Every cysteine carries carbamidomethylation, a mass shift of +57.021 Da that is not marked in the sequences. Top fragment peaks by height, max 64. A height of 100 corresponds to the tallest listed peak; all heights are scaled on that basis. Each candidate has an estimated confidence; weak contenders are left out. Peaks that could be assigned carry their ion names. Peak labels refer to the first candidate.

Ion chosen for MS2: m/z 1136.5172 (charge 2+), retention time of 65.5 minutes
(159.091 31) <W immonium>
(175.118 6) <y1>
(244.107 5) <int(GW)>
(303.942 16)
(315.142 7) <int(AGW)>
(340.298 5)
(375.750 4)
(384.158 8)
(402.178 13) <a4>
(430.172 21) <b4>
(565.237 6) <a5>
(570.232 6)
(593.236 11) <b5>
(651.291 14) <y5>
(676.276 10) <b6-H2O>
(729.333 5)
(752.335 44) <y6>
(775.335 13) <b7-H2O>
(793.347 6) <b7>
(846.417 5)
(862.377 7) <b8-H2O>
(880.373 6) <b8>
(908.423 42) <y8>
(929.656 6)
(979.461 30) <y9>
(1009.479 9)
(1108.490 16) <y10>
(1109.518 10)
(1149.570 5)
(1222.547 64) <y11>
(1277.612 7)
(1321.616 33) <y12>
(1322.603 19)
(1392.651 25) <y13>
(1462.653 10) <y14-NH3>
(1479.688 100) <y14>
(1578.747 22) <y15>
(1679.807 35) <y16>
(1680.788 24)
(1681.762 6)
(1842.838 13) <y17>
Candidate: DAGWYTVSAVNEAGVTTCNTR
Estimated confidence: 99%
Mods: only the fixed ones
Chemical formula: C95H146N28O35S
Backbone bonds with an ion: 13 of 20
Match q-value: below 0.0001
Protein match: Myotilin (Myot, Q9JIF9)
Location: 415-435
Protein's organism: Mus musculus
Residues whose order the peaks leave open: D1-W4, G14-V15, T17-T20

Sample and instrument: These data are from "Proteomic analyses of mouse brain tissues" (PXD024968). Taxon: Mus musculus. Digestion was done with trypsin. Acquired on Q Exactive HF with HCD.